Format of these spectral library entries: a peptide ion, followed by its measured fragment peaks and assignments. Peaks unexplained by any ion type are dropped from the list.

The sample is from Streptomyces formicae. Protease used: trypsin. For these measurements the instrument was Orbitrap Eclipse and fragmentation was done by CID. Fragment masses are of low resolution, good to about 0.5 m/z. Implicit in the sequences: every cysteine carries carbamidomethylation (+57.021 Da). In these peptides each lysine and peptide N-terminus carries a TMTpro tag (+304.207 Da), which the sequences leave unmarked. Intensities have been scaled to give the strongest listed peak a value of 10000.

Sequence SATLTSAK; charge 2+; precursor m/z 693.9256
392.23, 1041 <b1>;
451.25, 3084 <y1>;
463.27, 1485 <b2>;
522.35, 1646 <y2>;
564.33, 2314 <b3>;
609.46, 3301 <y3>;
677.35, 1876 <b4>;
684.98, 10000 <parent-H2O^2>;
710.45, 3048 <y4>;
711.49, 1018 <y4+i>;
778.46, 2218 <b5>;
779.50, 447 <b5+i>;
823.57, 1581 <y5>;
847.48, 586 <b6-H2O>;
865.48, 1606 <b6>;
918.52, 1204 <b7-H2O>;
919.48, 545 <b7-H2O+i>;
924.57, 1802 <y6>;
936.49, 1867 <b7>;
995.62, 1745 <y7>
Certainty: near certain

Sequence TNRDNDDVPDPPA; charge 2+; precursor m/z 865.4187
284.19, 839 <y3>;
496.18, 324 <y5>;
595.34, 203 <y6>;
723.92, 10000 <b10^2>;
772.39, 273 <b11^2>;
791.43, 180 <b4>;
856.35, 379 <parent-H2O^2>;
1020.51, 268 <b6>;
1135.54, 756 <b7>;
1234.65, 1086 <b8>;
1235.65, 210 <b8+i>;
1446.69, 4133 <b10>;
1447.72, 477 <b10+i>
Certainty: near certain

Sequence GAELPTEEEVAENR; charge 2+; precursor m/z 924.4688
289.19, 610 <y2>;
362.26, 593 <b1>;
433.33, 1199 <b2>;
489.27, 590 <y4>;
534.32, 745 <a3>;
562.36, 5020 <b3>;
578.33, 936 <y10-H2O^2>;
588.36, 1516 <y5>;
647.38, 875 <a4>;
675.46, 6035 <b4>;
708.33, 421 <y12^2>;
717.37, 1248 <y6>;
846.49, 1799 <y7>;
847.45, 470 <y7+i>;
873.46, 530 <b6>;
915.43, 1273 <parent-H2O^2>;
1002.58, 1254 <b7>;
1076.51, 453 <y9>;
1131.64, 1841 <b8>;
1156.56, 602 <y10-NH3>;
1173.54, 10000 <y10>;
1174.51, 1633 <y10+i>;
1260.68, 2043 <b9>;
1286.62, 4255 <y11>;
1287.59, 813 <y11+i>;
1359.73, 1827 <b10>;
1415.74, 2157 <y12>;
1430.77, 1033 <b11>;
1486.71, 1245 <y13>;
1559.76, 2690 <b12>;
1673.84, 1226 <b13>;
1674.77, 606 <b13+i>
Certainty: near certain

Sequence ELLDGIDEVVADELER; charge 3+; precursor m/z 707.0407
304.16, 3919 <y2>;
416.29, 1321 <y7^2>;
417.16, 2869 <y3>;
473.28, 2698 <b6^2>;
528.24, 1017 <y4-H2O>;
546.31, 2543 <y4>;
595.28, 9018 <b8^2>;
642.34, 2060 <b3-H2O>;
644.31, 1874 <y11^2 or y5-NH3>;
645.32, 6481 <b9^2>;
661.34, 10000 <y5>;
662.18, 861 <y5+i>;
685.37, 1615 <b10-H2O^2>;
694.34, 9282 <b10^2>;
729.87, 3896 <b11^2>;
730.48, 1920 <y13^2>;
732.30, 9612 <y6>;
733.43, 1525 <y6+i>;
831.41, 6951 <y7>;
851.91, 5611 <b13^2>;
908.43, 9356 <b14^2>;
945.56, 2657 <b6>;
946.50, 1052 <b6+i>;
972.93, 3284 <b15^2>;
1174.62, 1423 <y10>;
1189.48, 2564 <b8>;
1288.61, 1025 <b9>
Certainty: near certain